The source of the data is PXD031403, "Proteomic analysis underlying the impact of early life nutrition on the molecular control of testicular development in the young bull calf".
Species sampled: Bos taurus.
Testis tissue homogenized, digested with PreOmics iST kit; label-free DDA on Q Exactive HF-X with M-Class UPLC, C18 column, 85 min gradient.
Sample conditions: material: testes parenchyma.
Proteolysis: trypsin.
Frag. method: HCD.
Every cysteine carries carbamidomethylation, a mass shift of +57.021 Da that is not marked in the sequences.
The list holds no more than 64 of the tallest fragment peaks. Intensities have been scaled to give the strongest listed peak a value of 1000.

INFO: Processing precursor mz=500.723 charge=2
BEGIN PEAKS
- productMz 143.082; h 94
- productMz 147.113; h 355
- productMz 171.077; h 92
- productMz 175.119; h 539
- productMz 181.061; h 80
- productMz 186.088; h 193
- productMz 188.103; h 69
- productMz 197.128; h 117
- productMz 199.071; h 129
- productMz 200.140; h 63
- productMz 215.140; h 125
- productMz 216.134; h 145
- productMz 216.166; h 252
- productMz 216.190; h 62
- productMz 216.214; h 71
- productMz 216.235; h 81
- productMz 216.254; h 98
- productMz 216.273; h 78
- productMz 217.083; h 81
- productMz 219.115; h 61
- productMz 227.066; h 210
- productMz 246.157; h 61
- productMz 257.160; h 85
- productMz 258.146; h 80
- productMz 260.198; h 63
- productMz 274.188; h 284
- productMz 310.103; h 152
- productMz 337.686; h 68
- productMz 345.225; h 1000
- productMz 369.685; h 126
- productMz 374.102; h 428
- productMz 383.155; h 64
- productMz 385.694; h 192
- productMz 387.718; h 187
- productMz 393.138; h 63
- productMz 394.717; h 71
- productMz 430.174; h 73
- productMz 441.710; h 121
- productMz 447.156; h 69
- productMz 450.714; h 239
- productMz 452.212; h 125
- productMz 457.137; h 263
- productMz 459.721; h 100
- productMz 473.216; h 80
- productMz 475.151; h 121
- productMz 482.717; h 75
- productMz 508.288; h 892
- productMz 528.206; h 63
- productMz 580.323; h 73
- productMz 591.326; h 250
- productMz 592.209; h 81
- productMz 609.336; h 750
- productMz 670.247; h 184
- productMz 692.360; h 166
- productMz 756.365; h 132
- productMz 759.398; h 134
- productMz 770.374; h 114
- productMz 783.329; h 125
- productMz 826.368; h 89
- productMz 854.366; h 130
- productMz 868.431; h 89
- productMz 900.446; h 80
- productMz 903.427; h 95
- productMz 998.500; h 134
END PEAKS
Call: EDM(+15.99)TYAVR
Estimated probability: 0.99
PTMs: oxidation on M3; Formula: C41H65N11O16S; Matched intensity: 47%; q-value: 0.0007; Protein's organism: Bos taurus; Order taken from the database: E1-D2
Peak annotations: 175.119 -> y1, 217.083 -> a2, 227.066 -> b2-H2O, 257.160 -> y2-NH3, 274.188 -> y2, 345.225 -> y3, 369.685 -> y6-H2O++, 374.102 -> b3-H2O, 475.151 -> b4-H2O, 508.288 -> y4, 591.326 -> y5-H2O, 609.336 -> y5, 756.365 -> y6, 854.366 -> y7-NH3